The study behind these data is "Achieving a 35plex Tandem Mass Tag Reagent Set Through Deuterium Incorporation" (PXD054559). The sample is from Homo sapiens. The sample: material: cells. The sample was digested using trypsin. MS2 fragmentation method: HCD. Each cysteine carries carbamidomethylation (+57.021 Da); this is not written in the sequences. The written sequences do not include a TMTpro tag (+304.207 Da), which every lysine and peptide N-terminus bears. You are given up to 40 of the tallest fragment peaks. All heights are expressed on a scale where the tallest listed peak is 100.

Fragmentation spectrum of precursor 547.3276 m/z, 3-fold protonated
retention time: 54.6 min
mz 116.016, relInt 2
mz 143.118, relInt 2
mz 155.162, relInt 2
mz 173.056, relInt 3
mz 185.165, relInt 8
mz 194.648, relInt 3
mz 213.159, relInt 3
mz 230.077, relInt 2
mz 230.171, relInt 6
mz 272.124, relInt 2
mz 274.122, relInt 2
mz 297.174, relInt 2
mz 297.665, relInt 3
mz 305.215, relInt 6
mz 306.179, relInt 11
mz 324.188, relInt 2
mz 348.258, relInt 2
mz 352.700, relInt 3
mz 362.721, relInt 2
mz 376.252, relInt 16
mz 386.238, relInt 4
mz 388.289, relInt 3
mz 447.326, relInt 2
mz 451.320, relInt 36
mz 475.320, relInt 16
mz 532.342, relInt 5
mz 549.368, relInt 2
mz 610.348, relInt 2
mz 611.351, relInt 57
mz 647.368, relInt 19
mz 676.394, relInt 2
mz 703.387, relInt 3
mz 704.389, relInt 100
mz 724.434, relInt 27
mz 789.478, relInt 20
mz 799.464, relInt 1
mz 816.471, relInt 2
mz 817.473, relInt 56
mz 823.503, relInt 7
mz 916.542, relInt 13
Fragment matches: y1 +K 451.32, y2 +C 611.35, y2++ 306.18, y3 +L 724.43, y3++ 362.72, y4 +V 823.50, b1 +A 376.25, b2 +V 475.32, b3 +G 532.34, b4 +D 647.37, b5 +G 704.39, b6 +I 817.47, b7 +V 916.54, y2-NH3++ 297.67, b6-H2O 799.46, a1 348.26, a2 447.33, a5 676.39, a6 789.48, int. GD 173.06, int. IV-CO 185.17, int. IV 213.16, int. GDG 230.08, int. VGD 272.12, int. LC 274.12, cleaved tag 305.22
Top candidate: AVGDGIVLCK
P(correct): 99%
Error: -0.9 ppm | Share of listed intensity explained: 92% | Measured neutral mass: 1638.961 Da | Order not fixed by the main ion series: none